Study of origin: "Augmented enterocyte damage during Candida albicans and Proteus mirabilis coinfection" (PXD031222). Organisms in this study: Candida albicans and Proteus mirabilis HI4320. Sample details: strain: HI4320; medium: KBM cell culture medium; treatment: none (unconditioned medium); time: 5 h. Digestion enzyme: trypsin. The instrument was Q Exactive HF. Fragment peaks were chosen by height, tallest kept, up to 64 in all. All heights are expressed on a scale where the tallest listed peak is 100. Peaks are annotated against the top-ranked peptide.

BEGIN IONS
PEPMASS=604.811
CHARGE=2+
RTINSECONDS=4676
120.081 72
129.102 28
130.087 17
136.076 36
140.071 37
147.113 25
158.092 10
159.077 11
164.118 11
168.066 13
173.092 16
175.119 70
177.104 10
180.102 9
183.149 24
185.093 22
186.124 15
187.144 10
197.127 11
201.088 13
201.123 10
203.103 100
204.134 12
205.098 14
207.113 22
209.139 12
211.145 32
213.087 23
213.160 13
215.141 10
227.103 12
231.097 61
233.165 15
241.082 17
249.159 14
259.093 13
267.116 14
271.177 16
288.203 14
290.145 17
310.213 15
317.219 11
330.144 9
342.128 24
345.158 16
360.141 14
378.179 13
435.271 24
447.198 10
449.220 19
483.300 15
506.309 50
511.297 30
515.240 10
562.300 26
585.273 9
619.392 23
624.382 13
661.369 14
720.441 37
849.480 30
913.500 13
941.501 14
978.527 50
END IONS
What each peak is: y_1 175.119, y_2 288.203, y_3 435.271, y_4 506.309, y_5 619.392, y_6 720.441, y_7 849.480, y_8 978.527, b_2 231.097, b_3 360.141, y_1-NH3 158.092, y_2-NH3 271.177, b_2-H2O 213.087, b_3-H2O 342.128, a_2 203.103, internal TL-CO 187.144, internal TL-H2O 197.127, internal TL 215.141, internal EE-H2O 241.082, internal EE 259.093, Imm-F 120.081
Rank 1: TEEETLAFIR - very high, 99%
Mods: none
Chemical formula: C53H85N13O19
Theoretical neutral mass: 1207.6085 Da
Explained intensity: 49%
Bond coverage: 8 of 9
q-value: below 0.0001
Source protein: Haloacid dehalogenase-like hydrolase (PMI3339, B4F1Y0)
Organism: Proteus mirabilis
Stretches of unproven order: T1-E2
Likely co-fragmented peptide: RPGTVISTEPLVIAC[+57.0215]AK/3 at m/z 604.67, with y_1 147.113, y_3 378.179, y_4 449.220, b_5 511.297, y_5 562.300, b_6 624.382, y_6 661.369, b_9 941.501